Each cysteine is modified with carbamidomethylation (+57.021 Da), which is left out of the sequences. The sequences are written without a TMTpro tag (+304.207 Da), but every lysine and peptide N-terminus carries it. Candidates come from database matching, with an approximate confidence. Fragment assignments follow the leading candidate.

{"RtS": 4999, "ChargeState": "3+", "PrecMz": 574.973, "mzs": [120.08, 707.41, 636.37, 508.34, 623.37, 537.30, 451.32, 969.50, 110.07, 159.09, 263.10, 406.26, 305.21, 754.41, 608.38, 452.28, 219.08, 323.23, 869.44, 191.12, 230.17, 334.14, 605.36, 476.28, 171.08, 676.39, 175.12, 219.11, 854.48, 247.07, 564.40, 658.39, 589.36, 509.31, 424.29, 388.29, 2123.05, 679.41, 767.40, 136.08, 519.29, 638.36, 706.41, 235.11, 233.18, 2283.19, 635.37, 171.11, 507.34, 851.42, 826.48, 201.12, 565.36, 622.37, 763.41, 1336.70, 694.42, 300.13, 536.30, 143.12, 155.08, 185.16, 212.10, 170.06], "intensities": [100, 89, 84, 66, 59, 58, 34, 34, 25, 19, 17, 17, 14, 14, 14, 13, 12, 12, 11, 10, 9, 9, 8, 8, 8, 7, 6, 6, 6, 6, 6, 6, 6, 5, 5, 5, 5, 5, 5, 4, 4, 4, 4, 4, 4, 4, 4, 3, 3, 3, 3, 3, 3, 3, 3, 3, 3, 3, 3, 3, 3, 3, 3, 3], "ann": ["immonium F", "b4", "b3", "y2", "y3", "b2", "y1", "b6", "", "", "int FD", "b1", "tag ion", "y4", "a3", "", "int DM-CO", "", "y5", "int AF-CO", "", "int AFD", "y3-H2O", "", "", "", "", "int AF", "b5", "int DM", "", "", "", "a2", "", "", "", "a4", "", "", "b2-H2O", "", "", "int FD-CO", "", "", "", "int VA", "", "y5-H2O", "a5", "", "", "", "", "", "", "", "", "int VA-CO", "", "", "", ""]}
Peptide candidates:
* TMVAFDMDGK - 99%
Backbone bonds with an ion: 9 of 9; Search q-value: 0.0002; Protein: N-alpha-acetyltransferase 35, NatC auxiliary subunit (Naa35, Q6DKG0); Species: Rattus norvegicus; Neutral mass: 1721.897 Da

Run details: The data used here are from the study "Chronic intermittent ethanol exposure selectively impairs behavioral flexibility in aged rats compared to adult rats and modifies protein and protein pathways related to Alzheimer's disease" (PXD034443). The specimen is from Rattus norvegicus. Conditions of this sample: material: hippocampus; time: young adult (8 weeks old at start); tmt mix: ethanol gavage and water gavage rats; fraction: 6. Cleavage enzyme: trypsin. These spectra were measured on Q Exactive HF.